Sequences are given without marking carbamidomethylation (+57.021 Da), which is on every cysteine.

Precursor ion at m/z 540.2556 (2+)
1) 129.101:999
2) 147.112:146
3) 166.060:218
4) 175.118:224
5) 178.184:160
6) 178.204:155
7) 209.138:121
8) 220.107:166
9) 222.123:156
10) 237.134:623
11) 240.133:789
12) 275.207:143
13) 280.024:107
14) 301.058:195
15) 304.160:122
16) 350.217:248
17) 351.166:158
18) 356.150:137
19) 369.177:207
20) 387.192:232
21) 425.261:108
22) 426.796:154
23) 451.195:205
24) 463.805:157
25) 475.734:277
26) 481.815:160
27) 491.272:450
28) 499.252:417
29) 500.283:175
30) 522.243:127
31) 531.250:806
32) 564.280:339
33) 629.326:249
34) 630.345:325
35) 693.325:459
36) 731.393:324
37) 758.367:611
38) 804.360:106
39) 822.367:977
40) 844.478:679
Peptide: EKEELM(+15.99)ER
Assignment confidence: 0.99
Mods: oxidation on M6; Share of listed intensity explained: 47%; Bond coverage: 7 of 7; Precursor neutral mass: 1078.497 Da; Order taken from the database: none
Annotation:
y1: 175.118
b2-18: 240.133
y2: 304.160
b3-18: 369.177
b3: 387.192
y3: 451.195
y7^2+: 475.734
y4-64: 500.283
p-18^2+: 531.250
y4: 564.280
b5: 629.326
y5: 693.325
y6-64: 758.367
y6-18: 804.360
y6: 822.367

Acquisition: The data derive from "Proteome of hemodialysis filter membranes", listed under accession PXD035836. Biological source: Homo sapiens. Recorded for this sample: material: hemodialysis membrane eluate; clinical group: end stage renal disease; treatment: hemodialysis; extract: chaotropic buffer elution; method: Orbitrap Fusion Lumos. Protease: trypsin. MS/MS fragmentation: HCD.